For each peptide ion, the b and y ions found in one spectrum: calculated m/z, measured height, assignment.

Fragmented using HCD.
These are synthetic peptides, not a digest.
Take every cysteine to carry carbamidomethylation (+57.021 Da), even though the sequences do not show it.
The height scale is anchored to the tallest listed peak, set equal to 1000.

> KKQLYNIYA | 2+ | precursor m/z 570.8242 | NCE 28
253.1183  977 [y2]
257.1972  42 [b2]
366.2024  47 [y3]
385.2558  61 [b3]
388.2267  67 [b6^2+]
444.7687  467 [b7^2+]
498.3398  109 [b4]
526.3004  391 [b8^2+]
661.4032  157 [b5]
775.4461  230 [b6]
888.5302  1000 [b7]
1012.5462  26 [y8]
1051.5935  26 [b8]

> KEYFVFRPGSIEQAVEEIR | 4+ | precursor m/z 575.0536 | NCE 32
175.1190  130 [y1]
258.1448  47 [b2]
288.2030  284 [y2]
323.1819  92 [y5^2+]
417.2456  253 [y3]
421.2082  44 [b3]
485.2540  32 [b12^3+]
485.7609  42 [b7^2+]
546.2882  1000 [y4]
562.7980  23 [b9^2+]
568.2766  51 [b4]
606.3140  307 [b10^2+]
645.3566  626 [y5]
662.8561  391 [b11^2+]
667.3450  54 [b5]
716.3937  395 [y6]
727.3774  612 [b12^2+]
742.3968  18 [y13^2+]
791.4066  415 [b13^2+]
814.4134  32 [b6]
826.9252  259 [b14^2+]
844.4523  104 [y7]
970.5145  43 [b7]
1211.6207  24 [b10]
1327.6852  18 [y12]
1453.7474  20 [b12]

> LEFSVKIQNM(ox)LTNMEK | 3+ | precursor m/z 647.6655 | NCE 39
147.1128  725 [y1]
243.1339  1000 [b2]
261.1230  97 [y4^2+]
276.1554  262 [y2]
368.1889  65 [y6^2+]
407.1959  217 [y3]
521.2388  263 [y4]
622.2865  343 [y5]
683.3469  62 [y11^2+]
735.3705  179 [y6]
849.9313  50 [y14^2+]
882.4059  71 [y7]
996.4489  59 [y8]
1124.5074  98 [y9]

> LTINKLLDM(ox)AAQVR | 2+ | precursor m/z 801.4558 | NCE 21
175.1190  81 [y1]
402.2459  74 [y3]
442.2660  36 [b4]
473.2831  25 [y4]
544.3202  24 [y5]
570.3610  32 [b5]
637.8479  116 [y11^2+]
683.4450  98 [b6]
691.3556  1000 [y6]
694.3900  109 [y12^2+]
744.9138  35 [y13^2+]
796.5291  78 [b7]
806.3825  123 [y7]
911.5560  887 [b8]
919.4666  109 [y8]
1032.5507  136 [y9]
1427.7926  21 [b13]